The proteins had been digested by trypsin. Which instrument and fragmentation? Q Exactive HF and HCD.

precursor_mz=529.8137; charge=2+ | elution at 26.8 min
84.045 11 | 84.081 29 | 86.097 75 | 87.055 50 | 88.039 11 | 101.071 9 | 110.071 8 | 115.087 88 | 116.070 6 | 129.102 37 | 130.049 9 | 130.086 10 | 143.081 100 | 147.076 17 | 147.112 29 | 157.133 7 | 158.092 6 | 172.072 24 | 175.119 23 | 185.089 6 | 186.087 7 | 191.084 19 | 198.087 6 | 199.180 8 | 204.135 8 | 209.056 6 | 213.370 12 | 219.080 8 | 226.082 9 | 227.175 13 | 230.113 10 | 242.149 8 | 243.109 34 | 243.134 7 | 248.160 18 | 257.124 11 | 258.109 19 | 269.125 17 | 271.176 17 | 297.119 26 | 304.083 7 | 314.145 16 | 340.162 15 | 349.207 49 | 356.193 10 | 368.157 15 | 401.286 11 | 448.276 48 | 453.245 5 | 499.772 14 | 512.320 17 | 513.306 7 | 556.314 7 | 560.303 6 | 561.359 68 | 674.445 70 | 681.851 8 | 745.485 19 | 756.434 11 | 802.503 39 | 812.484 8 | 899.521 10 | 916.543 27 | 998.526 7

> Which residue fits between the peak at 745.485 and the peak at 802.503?
Delta = 57.018; match: glycine (G) (residue mass 57.021).

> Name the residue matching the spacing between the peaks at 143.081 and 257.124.
For a gap of 114.043, the match is asparagine (N), with residue mass 114.043.

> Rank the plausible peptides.
AANGAIIVTTK
Reliability: 99%
Other possibilities: n/a

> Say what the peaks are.
147.112 = y1; 248.160 = y2; 349.207 = y3; 448.276 = y4; 561.359 = y5; 674.445 = y6; 745.485 = y7; 802.503 = y8; 916.543 = y9; 143.081 = b2; 257.124 = b3; 314.145 = b4; 129.102 = y1-H2O; 130.086 = y1-NH3; 899.521 = y9-NH3; 297.119 = b4-NH3; 368.157 = b5-NH3; 115.087 = a2; 158.092 = internal AN-CO; 172.072 = internal NG; 186.087 = internal AN; 199.180 = internal II-CO; 227.175 = internal II; 242.149 = internal GAI; 243.109 = internal ANG; 356.193 = internal NGAI; 84.081 = Imm-K-NH3; 86.097 = Imm-L/I; 87.055 = Imm-N

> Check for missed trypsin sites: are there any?
Missed sites: 0.

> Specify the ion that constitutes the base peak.
m/z 143.081 is due to b2, that is, the first 2 residues (AA), charge 1+.